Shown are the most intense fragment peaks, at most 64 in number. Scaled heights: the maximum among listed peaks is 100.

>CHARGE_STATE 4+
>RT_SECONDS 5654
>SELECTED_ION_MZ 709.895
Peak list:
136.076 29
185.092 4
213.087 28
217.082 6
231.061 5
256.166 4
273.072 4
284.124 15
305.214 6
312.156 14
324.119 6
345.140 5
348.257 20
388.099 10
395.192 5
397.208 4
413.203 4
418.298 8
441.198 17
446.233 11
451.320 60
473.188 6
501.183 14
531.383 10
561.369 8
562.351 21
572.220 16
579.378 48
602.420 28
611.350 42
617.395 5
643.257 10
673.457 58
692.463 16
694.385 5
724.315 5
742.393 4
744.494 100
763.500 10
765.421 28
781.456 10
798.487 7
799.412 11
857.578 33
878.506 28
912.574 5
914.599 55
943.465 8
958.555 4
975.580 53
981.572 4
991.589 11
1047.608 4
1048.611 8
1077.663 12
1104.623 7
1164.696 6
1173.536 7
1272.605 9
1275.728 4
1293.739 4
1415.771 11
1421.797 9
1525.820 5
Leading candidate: [+304.2071]-LLAAALGYSEQPDVEPDALQK[+304.2071] [almost certain]
Modified residues: a TMTpro tag on the N-terminus and a TMTpro tag on K21
Chemical formula: C115[13C]14H208N26[15N]4O40
Calculated monoisotopic mass: 2835.5515 Da
Share of listed intensity explained: 69%
Organism: Rattus norvegicus
Measured neutral mass: 2835.551 Da
Fragment annotation: 136.076 (imm Y) | 185.092 (internal PD-CO) | 213.087 (internal PD) | 217.082 (internal SE) | 256.166 (internal LAA) | 284.124 (internal PDA) | 305.214 (whole tag) | 312.156 (internal PDV) | 345.140 (internal SEQ) | 397.208 (internal PDAL) | 418.298 (b1+) | 441.198 (internal PDVE) | 451.320 (y1+) | 531.383 (b2+) | 561.369 (y2-H2O+) | 562.351 (y2-NH3+) | 579.378 (y2+) | 602.420 (b3+) | 673.457 (b4+) | 692.463 (y3+) | 744.494 (b5+) | 763.500 (y4+) | 857.578 (b6+) | 914.599 (b7+) | 958.555 (y6-NH3+) | 975.580 (y6+) | 1077.663 (b8+) | 1104.623 (y7+) | 1164.696 (b9+) | 1275.728 (b10-H2O+) | 1293.739 (b10+) | 1415.771 (y10+) | 1421.797 (b11+) | 1525.820 (y11-H2O+)
Likely interfering peptide: [+304.2071]-FGANAILGVSLAVC[+57.0215]K[+304.2071] (3+, m/z 710.09): 611.350 (y2+) | 694.385 (b4+) | 765.421 (b5+) | 781.456 (y4+) | 878.506 (b6+) | 981.572 (y6+) | 991.589 (b7+) | 1048.611 (b8+)

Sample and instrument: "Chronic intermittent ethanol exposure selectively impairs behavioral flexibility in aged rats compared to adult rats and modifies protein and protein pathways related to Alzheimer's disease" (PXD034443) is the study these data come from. Sample origin: Rattus norvegicus. enzyme=trypsin. Instrument used: Q Exactive HF.